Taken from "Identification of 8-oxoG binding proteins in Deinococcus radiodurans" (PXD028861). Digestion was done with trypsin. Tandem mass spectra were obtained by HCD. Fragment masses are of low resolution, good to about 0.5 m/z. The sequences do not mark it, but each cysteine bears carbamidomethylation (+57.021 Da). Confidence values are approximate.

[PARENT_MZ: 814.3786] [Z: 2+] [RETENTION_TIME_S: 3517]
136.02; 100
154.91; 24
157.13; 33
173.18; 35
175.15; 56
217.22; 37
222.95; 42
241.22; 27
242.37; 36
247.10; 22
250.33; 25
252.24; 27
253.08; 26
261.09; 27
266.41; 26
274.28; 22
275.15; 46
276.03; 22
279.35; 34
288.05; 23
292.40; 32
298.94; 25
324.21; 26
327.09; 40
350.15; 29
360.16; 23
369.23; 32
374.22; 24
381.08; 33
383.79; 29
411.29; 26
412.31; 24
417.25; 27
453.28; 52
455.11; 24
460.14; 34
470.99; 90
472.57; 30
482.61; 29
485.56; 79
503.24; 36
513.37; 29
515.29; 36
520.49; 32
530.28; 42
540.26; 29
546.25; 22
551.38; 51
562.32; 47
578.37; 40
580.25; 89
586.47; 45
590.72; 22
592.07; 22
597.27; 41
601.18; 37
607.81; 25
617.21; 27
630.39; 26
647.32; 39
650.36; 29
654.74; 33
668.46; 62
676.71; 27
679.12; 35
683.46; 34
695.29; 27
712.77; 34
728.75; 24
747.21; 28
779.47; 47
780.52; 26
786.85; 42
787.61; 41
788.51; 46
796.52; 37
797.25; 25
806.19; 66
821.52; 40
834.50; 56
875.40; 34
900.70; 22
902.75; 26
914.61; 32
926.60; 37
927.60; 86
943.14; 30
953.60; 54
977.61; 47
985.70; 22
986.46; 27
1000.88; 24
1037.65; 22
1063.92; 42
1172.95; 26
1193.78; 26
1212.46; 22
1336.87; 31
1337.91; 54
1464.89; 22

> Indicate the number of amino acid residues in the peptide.
Its length is 13 residues.

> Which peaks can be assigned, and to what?
y1 = 175.15 | y3 = 417.25 | y4 = 580.25 | y6 = 779.47 | y7 = 926.60 | y11 = 1336.87 | y12 = 1464.89 | b2 = 292.40 | y1-H2O = 157.13 | b2-H2O = 274.28 | b2-NH3 = 275.15 | y6 iso1 = 780.52

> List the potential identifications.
{"YQSGEHFAQYLER": "high, 99%"}

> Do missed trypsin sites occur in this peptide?
No site was missed.

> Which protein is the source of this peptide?
Ribonucleoside-diphosphate reductase (DR_B0108, Q9RZL7), residues 524 to 536.

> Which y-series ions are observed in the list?
y1, y3, y4, y6, y7, y11 and y12.

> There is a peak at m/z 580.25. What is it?
At m/z 580.25 the ion is y4, which denotes the last 4 residues (YLER), charge 1+.